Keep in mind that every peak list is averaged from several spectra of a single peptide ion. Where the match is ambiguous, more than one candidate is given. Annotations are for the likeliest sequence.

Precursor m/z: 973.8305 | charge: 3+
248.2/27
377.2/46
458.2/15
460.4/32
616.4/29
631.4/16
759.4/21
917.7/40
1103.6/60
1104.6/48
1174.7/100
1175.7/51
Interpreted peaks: 248.2 y(2)+; 377.2 b(3)+; 460.4 y(4)+; 616.4 b(12)++; 759.4 y(7)+; 917.7 y(9)+; 1103.6 y(11)+; 1104.6 y(11)+ isotope; 1174.7 y(12)+; 1175.7 y(12)+ isotope
Peptide candidates:
* TQFMGPEGVANVSLSNIAGESAEGLLVTK: 0.90
Modifications: none | Intensity explained: 94% | Bonds covered: 8 of 28 | From protein: Leu/Ile/Val-binding protein (livJ, P0AD96) | Position in protein: 243-271 | Protein's organism: Escherichia coli | Order not fixed by the main ion series: T1-F3, M4-V12, S13-I17, G19-E20, S21-A22, E23-L25, L26-V27, T28-K29

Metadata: Derived from Escherichia coli. Precursor fragmentation: HCD. The fragment scans are low resolution (about ±0.5 m/z).